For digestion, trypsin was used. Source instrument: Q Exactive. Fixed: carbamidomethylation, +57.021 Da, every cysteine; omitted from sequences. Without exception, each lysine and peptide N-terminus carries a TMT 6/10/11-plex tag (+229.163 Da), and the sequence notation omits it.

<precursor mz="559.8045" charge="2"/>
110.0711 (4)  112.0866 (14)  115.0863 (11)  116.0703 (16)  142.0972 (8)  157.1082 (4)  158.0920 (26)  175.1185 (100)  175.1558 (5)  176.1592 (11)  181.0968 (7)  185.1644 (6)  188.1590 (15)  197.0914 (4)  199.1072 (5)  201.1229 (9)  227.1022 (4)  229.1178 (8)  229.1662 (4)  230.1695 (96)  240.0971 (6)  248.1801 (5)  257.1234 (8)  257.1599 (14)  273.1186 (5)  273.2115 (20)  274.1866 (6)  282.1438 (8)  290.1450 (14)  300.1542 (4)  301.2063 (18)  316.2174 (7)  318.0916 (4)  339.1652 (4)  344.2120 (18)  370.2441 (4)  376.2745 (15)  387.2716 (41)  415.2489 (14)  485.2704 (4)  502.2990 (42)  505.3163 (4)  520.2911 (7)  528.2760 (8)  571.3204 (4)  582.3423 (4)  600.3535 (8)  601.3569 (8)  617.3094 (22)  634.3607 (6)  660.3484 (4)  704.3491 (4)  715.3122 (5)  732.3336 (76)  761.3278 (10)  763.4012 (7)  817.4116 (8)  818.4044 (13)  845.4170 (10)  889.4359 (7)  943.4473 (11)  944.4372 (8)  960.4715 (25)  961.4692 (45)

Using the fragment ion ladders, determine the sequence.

Taking the precursor at m/z 559.8045 with its charge of 2+, we get a neutral mass of 1117.594 Da.

y-ion series, C-terminus onward, starting at 19.018 (water plus a proton):
y1 175.1185: +156.1007 = R
y2 274.1866: +99.0681 = V
y3 387.2716: +113.0850 = L/I
y4 502.2990: +115.0274 = D
y6 704.3491: +202.0501 = perhaps D + S (order unknown)
Subtract the last y ion from the whole peptide (MH+): 414.25 = perhaps A + N, or G + Q, after taking off the terminal +229.16 (order unknown)

With a proton (1.007) as the starting point, the b ladder from the N-terminus reads:
b1 344.2120: +343.2047 = N with the terminal +229.16
b2 415.2489: +71.0369 = A
b4 617.3094: +202.0605 = perhaps A + M, or D + S (order unknown)
b5 732.3336: +115.0242 = D
b6 845.4170: +113.0834 = L/I
Final b -> MH+ less water: 255.17 = perhaps R + V (order unknown)

Sequence with mass gaps: NA<202.0605>DLVR. Mass does not tell L from I, so L stands for either.

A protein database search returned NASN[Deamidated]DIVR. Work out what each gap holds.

202.0605 Da is SN[Deamidated], whose residues add up to 202.059.
The peptide's calculated mass is 1117.593 Da.

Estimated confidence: 99%
Fragment annotation:
mz,ion
175.1185,y1
230.1695,whole tag
732.3336,b5
502.2990,y4
387.2716,y3
158.0920,y1-NH3
617.3094,b4
344.2120,b1
257.1599,y2-NH3
112.0866,imm R-NH3
415.2489,b2
845.4170,b6
201.1229,int. DI-CO
229.1178,int. DI
316.2174,a1
274.1866,y2
715.3122,b5-NH3
318.0916,int. SN[Deamidated]D
704.3491,y6
157.1082,y1-H2O
370.2441,y3-NH3
485.2704,y4-NH3